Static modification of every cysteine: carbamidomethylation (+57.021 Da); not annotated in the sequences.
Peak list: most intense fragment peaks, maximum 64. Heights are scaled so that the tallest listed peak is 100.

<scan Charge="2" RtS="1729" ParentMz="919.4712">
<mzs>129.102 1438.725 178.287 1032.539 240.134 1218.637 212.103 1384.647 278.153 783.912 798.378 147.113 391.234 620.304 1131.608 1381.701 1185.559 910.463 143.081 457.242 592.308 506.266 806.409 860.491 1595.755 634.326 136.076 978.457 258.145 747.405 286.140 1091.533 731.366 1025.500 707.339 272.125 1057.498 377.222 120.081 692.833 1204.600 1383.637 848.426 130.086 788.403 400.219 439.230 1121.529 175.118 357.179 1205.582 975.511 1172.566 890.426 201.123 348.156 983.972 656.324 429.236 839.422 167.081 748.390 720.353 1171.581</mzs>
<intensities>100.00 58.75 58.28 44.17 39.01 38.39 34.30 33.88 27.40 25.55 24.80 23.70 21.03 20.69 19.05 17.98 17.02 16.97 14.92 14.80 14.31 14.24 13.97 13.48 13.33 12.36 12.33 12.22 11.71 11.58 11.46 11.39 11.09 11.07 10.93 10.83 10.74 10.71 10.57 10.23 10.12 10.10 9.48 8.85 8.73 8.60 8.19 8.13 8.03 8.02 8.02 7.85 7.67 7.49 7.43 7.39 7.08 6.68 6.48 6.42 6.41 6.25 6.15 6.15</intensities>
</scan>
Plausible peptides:
  AAEKGYSVGDLLQEVMK, confident
Mods: none; Formula: C80H132N20O27S; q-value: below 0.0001; Order taken from the database: none
Fragment ions:
| m/z | ion |
|---|---|
| 147.113 | y1 |
| 278.153 | y2 |
| 377.222 | y3 |
| 506.266 | y4 |
| 634.326 | y5 |
| 747.405 | y6 |
| 860.491 | y7 |
| 975.511 | y8 |
| 1032.539 | y9 |
| 1131.608 | y10 |
| 1218.637 | y11 |
| 1381.701 | y12 |
| 1438.725 | y13 |
| 783.912 | y14²⁺ |
| 848.426 | y15²⁺ |
| 143.081 | b2 |
| 272.125 | b3 |
| 400.219 | b4 |
| 457.242 | b5 |
| 620.304 | b6 |
| 707.339 | b7 |
| 806.409 | b8 |
| 978.457 | b10 |
| 1091.533 | b11 |
| 731.366 | b14²⁺ |
| 129.102 | y1-H2O |
| 130.086 | y1-NH3 |
| 839.422 | y15-H2O²⁺ |
| 439.230 | b5-H2O |
| 788.403 | b8-H2O |
| 592.308 | a6 |
| 910.463 | prec-H2O²⁺ |
| 240.134 | internal EK-H2O |
| 258.145 | internal EK |
| 286.140 | internal GDL |
| 357.179 | internal QEV |
| 136.076 | Y immonium |

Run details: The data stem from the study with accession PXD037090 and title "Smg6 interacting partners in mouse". Sample origin: Mus musculus. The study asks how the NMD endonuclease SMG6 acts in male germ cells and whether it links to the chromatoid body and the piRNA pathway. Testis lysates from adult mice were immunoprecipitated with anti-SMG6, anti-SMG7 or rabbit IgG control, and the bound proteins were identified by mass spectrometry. Adult mouse testis lysate in nondenaturing buffer; IP with anti-SMG6, anti-SMG7 or rabbit IgG on Dynabeads Protein G; washed; nanoLC (C18, 30 min gradient) Orbitrap MS with HCD data-dependent acquisition. The sample: material: chromatoid body from testis; genotype: control (Smg6 floxed, Ngn3-Cre negative); extract: DDX4 immunoprecipitation (chromatoid body isolation). enzyme=trypsin. How were the spectra acquired? On LTQ Orbitrap Elite, using HCD.